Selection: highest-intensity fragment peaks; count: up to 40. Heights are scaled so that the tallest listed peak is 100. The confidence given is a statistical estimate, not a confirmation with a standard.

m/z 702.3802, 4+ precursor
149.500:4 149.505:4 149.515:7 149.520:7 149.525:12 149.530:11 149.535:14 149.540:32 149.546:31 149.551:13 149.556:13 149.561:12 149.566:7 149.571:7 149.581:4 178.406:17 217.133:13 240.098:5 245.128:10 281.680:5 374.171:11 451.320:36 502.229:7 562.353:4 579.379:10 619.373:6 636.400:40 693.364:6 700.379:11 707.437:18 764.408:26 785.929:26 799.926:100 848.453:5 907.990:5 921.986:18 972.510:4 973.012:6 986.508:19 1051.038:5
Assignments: 451.320 -> y(1) | 579.379 -> y(2) | 636.400 -> y(3) | 707.437 -> y(4) | 700.379 -> b(10)^2+ | 764.408 -> b(12)^2+ | 799.926 -> b(13)^2+ | 848.453 -> b(14)^2+ | 921.986 -> b(15)^2+ | 986.508 -> b(16)^2+ | 562.353 -> y(2)-17 | 281.680 -> y(2)-17^2+ | 619.373 -> y(3)-17 | 217.133 -> int(PF-28) | 245.128 -> int(PF) | 374.171 -> int(PFE) | 502.229 -> int(PFEQ)
Interpretation: [+304.2071]-NILGEARPEDAGAPFEQAGQK[+304.2071]
Match confidence: almost certain
Molecular formula: C110[13C]14H198N30[15N]4O39
Precursor mass error: +0.4 ppm
Explained intensity: 58%
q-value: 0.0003
Protein: Epidermal growth factor receptor kinase substrate 8-like protein 2 (EPS8L2, Q9H6S3)
Location: 544-564
Species: Homo sapiens
Observed mass: 2805.492 Da

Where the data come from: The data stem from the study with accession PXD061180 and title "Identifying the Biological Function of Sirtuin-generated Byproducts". The sample derives from Homo sapiens. Conditions of this sample: strain: HCT116; material: cell lysate; extract: soluble fraction after 48-58 °C heat gradient; multiplexed treatments: water control, O-acetyl-ADP-ribose, ADP-ribose, nicotinamide, NAD, AMP (1 mM each). For digestion, trypsin was used. Instrument = Orbitrap Fusion Lumos; fragmentation = HCD.